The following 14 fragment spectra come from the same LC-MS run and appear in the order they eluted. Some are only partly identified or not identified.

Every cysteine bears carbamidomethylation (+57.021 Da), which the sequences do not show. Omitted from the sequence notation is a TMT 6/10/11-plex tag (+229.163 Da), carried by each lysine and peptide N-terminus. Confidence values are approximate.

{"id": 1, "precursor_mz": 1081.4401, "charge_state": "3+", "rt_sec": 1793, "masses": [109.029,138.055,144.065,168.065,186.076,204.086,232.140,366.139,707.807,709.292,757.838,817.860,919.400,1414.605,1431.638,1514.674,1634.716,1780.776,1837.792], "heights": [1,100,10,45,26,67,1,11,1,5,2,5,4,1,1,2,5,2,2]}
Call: N[Glycan:HexNAc5Hex4Fuc1]YTDCTSEGR picked at isotope +1
Estimated confidence: probable
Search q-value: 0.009
Matched peaks:
y2 +GR: 232.140
y6: 709.292
HexNAc fragment oxonium: 138.055
HexNAc fragment oxonium: 144.065
HexNAc-2H2O oxonium: 168.065
HexNAc-H2O oxonium: 186.076
HexNAc oxonium: 204.086
HexHexNAc oxonium: 366.139
Y1++: 817.860
Y2++: 919.400
Y0: 1431.638
Y1: 1634.716
Y1+Fuc: 1780.776
Y2: 1837.792

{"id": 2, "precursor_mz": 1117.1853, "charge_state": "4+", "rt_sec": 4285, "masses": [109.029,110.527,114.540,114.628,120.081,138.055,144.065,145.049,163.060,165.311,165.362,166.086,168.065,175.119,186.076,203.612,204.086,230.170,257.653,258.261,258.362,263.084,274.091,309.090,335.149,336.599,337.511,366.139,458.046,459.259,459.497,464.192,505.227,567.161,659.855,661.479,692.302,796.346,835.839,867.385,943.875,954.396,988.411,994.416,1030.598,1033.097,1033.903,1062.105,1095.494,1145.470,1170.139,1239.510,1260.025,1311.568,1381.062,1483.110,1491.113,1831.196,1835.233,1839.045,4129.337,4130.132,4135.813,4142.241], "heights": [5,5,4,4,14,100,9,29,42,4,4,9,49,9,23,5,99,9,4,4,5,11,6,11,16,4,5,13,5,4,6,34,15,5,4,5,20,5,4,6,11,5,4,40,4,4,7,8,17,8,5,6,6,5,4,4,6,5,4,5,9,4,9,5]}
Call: CDSGFALDSEERNCTDIDECR, glycosylated (about 1687 Da of glycan, composition uncertain), taking the precursor as the M+1 isotope peak
Estimated confidence: probable
Matched peaks:
y1 +R: 175.119
y2 +C: 335.149
y3 +E: 464.192
y5 +ID: 692.302
b2 +CD: 505.227
b5 +SGF: 796.346
b6 +A: 867.385
b8 +LD: 1095.494
b10 +SE: 1311.568
HexNAc fragment oxonium: 138.055
HexNAc fragment oxonium: 144.065
HexNAc-2H2O oxonium: 168.065
HexNAc-H2O oxonium: 186.076
HexNAc oxonium: 204.086
HexHexNAc oxonium: 366.139
Y1+++: 994.416
Y2+++: 1062.105
Y4+++: 1170.139
Y1++: 1491.113
immonium F: 120.081
cleaved tag: 230.170

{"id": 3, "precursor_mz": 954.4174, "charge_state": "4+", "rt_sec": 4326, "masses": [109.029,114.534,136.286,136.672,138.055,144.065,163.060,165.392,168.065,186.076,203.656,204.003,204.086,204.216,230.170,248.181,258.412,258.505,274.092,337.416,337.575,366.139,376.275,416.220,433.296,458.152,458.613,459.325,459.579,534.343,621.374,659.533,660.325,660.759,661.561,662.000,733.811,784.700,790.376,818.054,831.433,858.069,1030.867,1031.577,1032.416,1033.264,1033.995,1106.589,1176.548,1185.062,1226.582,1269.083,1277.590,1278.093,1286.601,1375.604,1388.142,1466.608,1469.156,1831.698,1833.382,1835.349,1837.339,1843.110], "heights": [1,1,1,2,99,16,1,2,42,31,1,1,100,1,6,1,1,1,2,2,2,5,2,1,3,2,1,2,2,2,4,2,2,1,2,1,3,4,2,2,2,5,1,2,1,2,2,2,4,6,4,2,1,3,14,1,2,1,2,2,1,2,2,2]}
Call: CIGRDECWCPANSTGK carrying about 1445 Da of N-glycan of unsettled composition, taking the precursor as the M+1 isotope peak
Estimated confidence: probable
Matched peaks:
y1 +K: 376.275
y2 +G: 433.296
y3 +T: 534.343
y4 +S: 621.374
b5: 831.433
b5++: 416.220
b9: 1466.608
b9++: 733.811
HexNAc fragment oxonium: 138.055
HexNAc fragment oxonium: 144.065
HexNAc-2H2O oxonium: 168.065
HexNAc-H2O oxonium: 186.076
HexNAc oxonium: 204.086
HexHexNAc oxonium: 366.139
Y0+++: 790.376
Y1+++: 858.069
Y0++: 1185.062
Y1++: 1286.601
Y2++: 1388.142
Y3++: 1469.156
cleaved tag: 230.170

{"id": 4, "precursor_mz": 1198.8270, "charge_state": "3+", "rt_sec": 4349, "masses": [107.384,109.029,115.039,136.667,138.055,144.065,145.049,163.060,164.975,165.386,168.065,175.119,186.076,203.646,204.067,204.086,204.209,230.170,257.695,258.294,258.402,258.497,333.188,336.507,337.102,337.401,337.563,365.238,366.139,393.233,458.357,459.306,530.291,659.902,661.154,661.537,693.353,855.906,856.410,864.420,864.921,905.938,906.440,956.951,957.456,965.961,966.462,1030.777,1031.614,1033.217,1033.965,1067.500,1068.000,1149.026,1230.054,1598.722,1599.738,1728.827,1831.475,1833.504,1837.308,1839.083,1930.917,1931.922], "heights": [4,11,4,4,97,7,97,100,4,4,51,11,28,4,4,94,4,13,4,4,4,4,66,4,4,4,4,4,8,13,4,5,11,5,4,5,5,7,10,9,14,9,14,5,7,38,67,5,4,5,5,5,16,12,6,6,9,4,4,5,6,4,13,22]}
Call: YHYN[Glycan:HexNAc2Hex9]CSLLDGTR picked at isotope +2
Estimated confidence: probable
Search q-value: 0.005
Matched peaks:
y1 +R: 175.119
y3 +GT: 333.188
b1 +Y: 393.233
b2 +H: 530.291
b3 +Y: 693.353
a1: 365.238
HexNAc fragment oxonium: 138.055
HexNAc fragment oxonium: 144.065
HexNAc-2H2O oxonium: 168.065
HexNAc-H2O oxonium: 186.076
HexNAc oxonium: 204.086
HexHexNAc oxonium: 366.139
Y0++: 864.420
Y1++: 965.961
Y2++: 1067.500
Y1: 1930.917
cleaved tag: 230.170
Y0++ M+1: 864.921
Y1++ M+1: 966.462
Y2++ M+1: 1068.000
Y1 M+1: 1931.922

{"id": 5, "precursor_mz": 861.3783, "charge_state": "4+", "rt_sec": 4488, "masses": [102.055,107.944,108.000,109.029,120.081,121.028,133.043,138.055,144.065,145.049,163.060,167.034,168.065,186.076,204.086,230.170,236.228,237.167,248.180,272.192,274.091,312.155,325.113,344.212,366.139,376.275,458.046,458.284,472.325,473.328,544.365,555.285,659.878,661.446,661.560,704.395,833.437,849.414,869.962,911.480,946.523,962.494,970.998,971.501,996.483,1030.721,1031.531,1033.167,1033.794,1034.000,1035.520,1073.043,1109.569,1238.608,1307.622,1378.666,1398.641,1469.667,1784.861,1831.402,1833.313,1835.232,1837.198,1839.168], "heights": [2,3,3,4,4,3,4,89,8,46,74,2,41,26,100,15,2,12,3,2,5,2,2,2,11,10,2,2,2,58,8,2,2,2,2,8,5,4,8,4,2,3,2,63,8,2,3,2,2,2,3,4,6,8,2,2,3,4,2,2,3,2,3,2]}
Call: unknown

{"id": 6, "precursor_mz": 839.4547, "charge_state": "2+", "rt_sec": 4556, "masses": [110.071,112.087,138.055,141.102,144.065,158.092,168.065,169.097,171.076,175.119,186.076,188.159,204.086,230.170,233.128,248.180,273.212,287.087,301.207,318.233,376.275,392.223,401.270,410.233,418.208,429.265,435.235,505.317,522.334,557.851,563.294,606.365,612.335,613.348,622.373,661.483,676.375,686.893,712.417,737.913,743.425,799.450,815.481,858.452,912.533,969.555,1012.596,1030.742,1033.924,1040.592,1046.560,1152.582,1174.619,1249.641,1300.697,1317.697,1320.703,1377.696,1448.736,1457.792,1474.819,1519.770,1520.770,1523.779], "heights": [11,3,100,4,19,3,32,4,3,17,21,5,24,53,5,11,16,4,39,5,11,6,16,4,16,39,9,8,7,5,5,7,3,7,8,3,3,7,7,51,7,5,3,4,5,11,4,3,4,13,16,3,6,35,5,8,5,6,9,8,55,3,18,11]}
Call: AQPSVSLGAPYR with O-linked sugar of composition HexNAc1 (+203.079 Da) (unlocalised)
Estimated confidence: probable
Matched peaks:
y1 +R: 175.119
y3 +PY: 435.235
y5 +GA: 563.294
y6 +L: 676.375
y10: 1046.560
y11 +Q: 1174.619
b1 +A: 301.207
b2 +Q: 429.265
b4 +PS: 613.348
b5 +V: 712.417
b6 +S: 799.450
b7 +L: 912.533
b8 +G: 969.555
b9 +A: 1040.592
b11 +PY: 1300.697
y1-NH3: 158.092
y3-NH3: 418.208
a1: 273.212
a2: 401.270
a9: 1012.596
HexNAc fragment oxonium: 138.055
HexNAc fragment oxonium: 144.065
HexNAc-2H2O oxonium: 168.065
HexNAc-H2O oxonium: 186.076
HexNAc oxonium: 204.086
Y0++: 737.913
Y0: 1474.819
internal AP-CO: 141.102
internal AP: 169.097
immonium R-NH3: 112.087
cleaved tag: 230.170

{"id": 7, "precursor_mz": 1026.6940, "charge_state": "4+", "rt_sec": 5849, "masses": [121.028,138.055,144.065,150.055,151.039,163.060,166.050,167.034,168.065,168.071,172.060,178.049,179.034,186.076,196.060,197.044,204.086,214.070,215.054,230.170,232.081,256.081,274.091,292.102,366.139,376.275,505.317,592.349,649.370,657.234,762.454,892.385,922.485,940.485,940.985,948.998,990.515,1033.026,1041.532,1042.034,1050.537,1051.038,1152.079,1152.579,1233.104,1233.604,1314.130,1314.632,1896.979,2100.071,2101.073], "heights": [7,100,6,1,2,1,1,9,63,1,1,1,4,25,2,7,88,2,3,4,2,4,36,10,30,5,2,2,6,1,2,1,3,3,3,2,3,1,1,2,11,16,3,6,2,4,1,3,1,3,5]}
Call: N[Glycan:HexNAc4Hex5NeuAc2]SSLCALCIGSEK picked at isotope +2
Estimated confidence: probable
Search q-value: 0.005
Matched peaks:
y1 +K: 376.275
y2 +E: 505.317
y3 +S: 592.349
y4 +G: 649.370
y5 +I: 762.454
y6 +C: 922.485
HexNAc fragment oxonium: 138.055
HexNAc fragment oxonium: 144.065
HexNAc-2H2O oxonium: 168.065
HexNAc-H2O oxonium: 186.076
HexNAc oxonium: 204.086
NeuAc-H2O oxonium: 274.091
NeuAc oxonium: 292.102
HexHexNAc oxonium: 366.139
HexHexNAcNeuAc oxonium: 657.234
Y0++: 948.998
Y1++: 1050.537
Y2++: 1152.079
Y3++: 1233.104
Y4++: 1314.130
Y0: 1896.979
Y1: 2100.071
cleaved tag: 230.170
Y1++ M+1: 1051.038
Y2++ M+1: 1152.579
Y3++ M+1: 1233.604
Y4++ M+1: 1314.632
Y1 M+1: 2101.073

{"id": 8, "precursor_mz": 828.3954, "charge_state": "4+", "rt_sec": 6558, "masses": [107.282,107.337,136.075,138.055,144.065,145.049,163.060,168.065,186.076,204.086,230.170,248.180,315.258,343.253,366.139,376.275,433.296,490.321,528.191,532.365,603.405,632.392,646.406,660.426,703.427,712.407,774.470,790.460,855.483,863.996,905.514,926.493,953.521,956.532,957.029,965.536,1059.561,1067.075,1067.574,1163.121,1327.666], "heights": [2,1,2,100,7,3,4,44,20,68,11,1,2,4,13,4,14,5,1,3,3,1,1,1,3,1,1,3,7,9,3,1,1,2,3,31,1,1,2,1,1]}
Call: LFLGN[Glycan:HexNAc3Hex6]YSGNVGK picked at isotope +2
Estimated confidence: probable
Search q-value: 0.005
Matched peaks:
y1 +K: 376.275
y2 +G: 433.296
y3 +V: 532.365
y4 +N: 646.406
y5 +G: 703.427
y6 +S: 790.460
y7 +Y: 953.521
y8 +N: 1067.574
b1 +L: 343.253
b2 +F: 490.321
b3 +L: 603.405
b4 +G: 660.426
b5 +N: 774.470
a1: 315.258
HexNAc fragment oxonium: 138.055
HexNAc fragment oxonium: 144.065
HexNAc-2H2O oxonium: 168.065
HexNAc-H2O oxonium: 186.076
HexNAc oxonium: 204.086
HexHexNAc oxonium: 366.139
Hex2HexNAc oxonium: 528.191
Y0++: 863.996
Y1++: 965.536
Y2++: 1067.075
immonium Y: 136.075
cleaved tag: 230.170

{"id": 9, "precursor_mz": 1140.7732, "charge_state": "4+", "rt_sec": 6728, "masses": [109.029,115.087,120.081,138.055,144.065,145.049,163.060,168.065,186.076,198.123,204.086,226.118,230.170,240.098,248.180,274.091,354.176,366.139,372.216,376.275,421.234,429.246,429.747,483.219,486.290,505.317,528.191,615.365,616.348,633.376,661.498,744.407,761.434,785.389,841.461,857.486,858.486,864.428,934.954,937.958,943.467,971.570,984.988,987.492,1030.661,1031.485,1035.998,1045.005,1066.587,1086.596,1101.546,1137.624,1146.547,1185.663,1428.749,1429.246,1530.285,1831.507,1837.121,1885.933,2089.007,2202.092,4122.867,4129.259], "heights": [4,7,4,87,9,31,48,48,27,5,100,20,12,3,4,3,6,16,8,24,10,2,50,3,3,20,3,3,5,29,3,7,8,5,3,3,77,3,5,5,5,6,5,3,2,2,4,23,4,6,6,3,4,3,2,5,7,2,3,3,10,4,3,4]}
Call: YRAEFAVAN[Glycan:HexNAc2Hex8]DTGFVDIPQQEK picked at isotope +1
Estimated confidence: probable
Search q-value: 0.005
Matched peaks:
y1 +K: 376.275
y2 +E: 505.317
y3 +Q: 633.376
y4 +Q: 761.434
y5 +P: 858.486
y5++: 429.747
y6 +I: 971.570
y6++: 486.290
y7 +D: 1086.596
y8 +V: 1185.663
b7: 1066.587
b8 +A: 1137.624
b15: 1885.933
b15++: 943.467
y3-H2O: 615.365
y3-NH3: 616.348
y4-NH3: 744.407
y4-H2O++: 372.216
y5-NH3: 841.461
y5-NH3++: 421.234
b15-NH3++: 934.954
HexNAc fragment oxonium: 138.055
HexNAc fragment oxonium: 144.065
HexNAc-2H2O oxonium: 168.065
HexNAc-H2O oxonium: 186.076
HexNAc oxonium: 204.086
HexHexNAc oxonium: 366.139
Hex2HexNAc oxonium: 528.191
Y5++++: 937.958
Y0++: 1428.749
Y1++: 1530.285
internal PQ-CO: 198.123
internal PQ: 226.118
internal PQQ: 354.176
internal PQQE: 483.219
immonium F: 120.081
cleaved tag: 230.170
Y0++ M+1: 1429.246

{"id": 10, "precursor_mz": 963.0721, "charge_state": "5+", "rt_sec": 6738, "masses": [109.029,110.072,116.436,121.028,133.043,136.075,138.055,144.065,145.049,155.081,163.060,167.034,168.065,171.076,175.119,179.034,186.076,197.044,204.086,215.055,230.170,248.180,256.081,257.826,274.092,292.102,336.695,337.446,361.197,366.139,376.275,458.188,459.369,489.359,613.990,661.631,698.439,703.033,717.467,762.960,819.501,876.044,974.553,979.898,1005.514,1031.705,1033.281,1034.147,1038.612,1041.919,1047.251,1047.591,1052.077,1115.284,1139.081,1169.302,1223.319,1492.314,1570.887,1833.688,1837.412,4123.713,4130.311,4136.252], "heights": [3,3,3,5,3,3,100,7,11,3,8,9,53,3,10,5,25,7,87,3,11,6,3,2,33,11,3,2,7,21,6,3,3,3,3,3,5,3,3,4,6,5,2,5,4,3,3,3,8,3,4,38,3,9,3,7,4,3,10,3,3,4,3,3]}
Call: SN[Glycan:HexNAc3Hex6NeuAc1]VSVEENVILEKPSHVELK picked at isotope +1
Estimated confidence: probable
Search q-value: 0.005
Matched peaks:
y1 +K: 376.275
y2 +L: 489.359
y4 +VE: 717.467
y7 +PSH: 1038.612
y8++ +K: 698.439
y9++ +E: 762.960
y10++ +L: 819.501
y11++ +I: 876.044
HexNAc fragment oxonium: 138.055
HexNAc fragment oxonium: 144.065
HexNAc-2H2O oxonium: 168.065
HexNAc-H2O oxonium: 186.076
HexNAc oxonium: 204.086
NeuAc-H2O oxonium: 274.092
NeuAc oxonium: 292.102
HexHexNAc oxonium: 366.139
Y0+++: 979.898
Y1+++: 1047.591
Y2+++: 1115.284
Y3+++: 1169.302
Y4+++: 1223.319
Y1++: 1570.887
immonium H: 110.072
cleaved tag: 230.170

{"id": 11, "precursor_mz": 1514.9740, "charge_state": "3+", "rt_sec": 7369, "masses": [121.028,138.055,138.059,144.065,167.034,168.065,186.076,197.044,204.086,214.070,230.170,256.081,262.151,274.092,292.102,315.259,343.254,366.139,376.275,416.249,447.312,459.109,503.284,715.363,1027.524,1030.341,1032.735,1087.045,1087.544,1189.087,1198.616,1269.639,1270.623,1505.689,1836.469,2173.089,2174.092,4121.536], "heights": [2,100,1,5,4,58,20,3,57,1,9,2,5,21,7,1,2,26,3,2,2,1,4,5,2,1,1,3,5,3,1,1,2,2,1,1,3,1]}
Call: no reliable match

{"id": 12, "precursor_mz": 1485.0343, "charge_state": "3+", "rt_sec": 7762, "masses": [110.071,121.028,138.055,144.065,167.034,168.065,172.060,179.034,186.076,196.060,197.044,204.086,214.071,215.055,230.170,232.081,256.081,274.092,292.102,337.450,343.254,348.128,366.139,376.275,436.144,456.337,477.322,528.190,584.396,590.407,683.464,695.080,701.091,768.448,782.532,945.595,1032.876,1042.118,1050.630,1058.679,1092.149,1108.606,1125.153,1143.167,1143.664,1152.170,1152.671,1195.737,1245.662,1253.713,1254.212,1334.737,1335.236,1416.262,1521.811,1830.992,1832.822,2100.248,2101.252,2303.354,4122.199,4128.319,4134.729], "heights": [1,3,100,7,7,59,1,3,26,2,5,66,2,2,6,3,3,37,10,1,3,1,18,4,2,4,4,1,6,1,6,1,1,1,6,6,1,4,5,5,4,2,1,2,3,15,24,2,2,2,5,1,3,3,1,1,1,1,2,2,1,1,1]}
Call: LLQVVYLHSNNITK with an N-glycan of about 2353 Da, composition not settled
Estimated confidence: probable
Matched peaks:
y1 +K: 376.275
y2 +T: 477.322
y3 +I: 590.407
b1 +L: 343.254
b2 +L: 456.337
b3 +Q: 584.396
b4 +V: 683.464
b5 +V: 782.532
b6 +Y: 945.595
b7 +L: 1058.679
b8 +H: 1195.737
HexNAc fragment oxonium: 138.055
HexNAc fragment oxonium: 144.065
HexNAc-2H2O oxonium: 168.065
HexNAc-H2O oxonium: 186.076
HexNAc oxonium: 204.086
HexHexNAc oxonium: 366.139
Hex2HexNAc oxonium: 528.190
Y1+++: 768.448
Y0++: 1050.630
Y1++: 1152.170
Y2++: 1253.713
Y3++: 1334.737
Y0: 2100.248
immonium H: 110.071
cleaved tag: 230.170
Y1++ M+1: 1152.671
Y2++ M+1: 1254.212
Y3++ M+1: 1335.236
Y0 M+1: 2101.252

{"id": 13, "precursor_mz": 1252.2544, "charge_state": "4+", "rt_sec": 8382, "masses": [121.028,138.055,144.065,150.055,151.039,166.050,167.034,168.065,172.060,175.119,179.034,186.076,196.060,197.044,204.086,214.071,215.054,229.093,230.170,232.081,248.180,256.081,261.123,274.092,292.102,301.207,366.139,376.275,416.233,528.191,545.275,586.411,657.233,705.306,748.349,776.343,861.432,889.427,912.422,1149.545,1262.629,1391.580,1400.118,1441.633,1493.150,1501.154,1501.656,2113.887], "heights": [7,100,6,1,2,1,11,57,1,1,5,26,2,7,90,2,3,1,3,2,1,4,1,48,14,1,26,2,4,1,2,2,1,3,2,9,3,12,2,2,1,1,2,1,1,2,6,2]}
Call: none found

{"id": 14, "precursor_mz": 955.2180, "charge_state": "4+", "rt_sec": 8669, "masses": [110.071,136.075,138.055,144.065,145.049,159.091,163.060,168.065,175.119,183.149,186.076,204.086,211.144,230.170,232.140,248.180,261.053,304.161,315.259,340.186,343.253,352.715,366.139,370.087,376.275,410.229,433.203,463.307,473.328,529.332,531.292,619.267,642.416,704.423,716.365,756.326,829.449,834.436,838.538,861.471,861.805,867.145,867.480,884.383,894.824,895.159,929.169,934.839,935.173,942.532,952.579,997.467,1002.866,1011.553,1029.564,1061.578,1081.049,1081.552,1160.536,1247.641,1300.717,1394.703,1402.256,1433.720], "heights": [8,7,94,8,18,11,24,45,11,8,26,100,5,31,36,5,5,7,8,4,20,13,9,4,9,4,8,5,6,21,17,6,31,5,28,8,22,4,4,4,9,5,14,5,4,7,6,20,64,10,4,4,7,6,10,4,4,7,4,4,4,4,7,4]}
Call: LWLPVN[Glycan:HexNAc2Hex5]LTWADLEDKDGR picked at isotope +2
Estimated confidence: probable
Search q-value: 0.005
Matched peaks:
y1 +R: 175.119
y2 +G: 232.140
y4 +KD: 704.423
y4++: 352.715
y5++ +D: 410.229
y7 +LE: 1061.578
y7++: 531.292
y9 +AD: 1247.641
y10 +W: 1433.720
b1 +L: 343.253
b2 +W: 529.332
b3 +L: 642.416
b5 +PV: 838.538
b6 +N: 952.579
a1: 315.259
HexNAc fragment oxonium: 138.055
HexNAc fragment oxonium: 144.065
HexNAc-2H2O oxonium: 168.065
HexNAc-H2O oxonium: 186.076
HexNAc oxonium: 204.086
HexHexNAc oxonium: 366.139
Y0+++: 867.145
Y1+++: 934.839
internal LP-CO: 183.149
internal LP: 211.144
immonium W: 159.091
cleaved tag: 230.170
Y0+++ M+1: 867.480
Y1+++ M+1: 935.173

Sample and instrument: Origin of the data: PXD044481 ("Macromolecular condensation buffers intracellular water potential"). The sample was sourced from Mus musculus. Sample details: material: primary lung fibroblasts; tmt channels: control, hypoosmotic, hyperosmotic, low temperature, high temperature (duplicates) mixed in one run. Digestion: trypsin. The mass spectrometer used was Q Exactive, with HCD as the fragmentation method.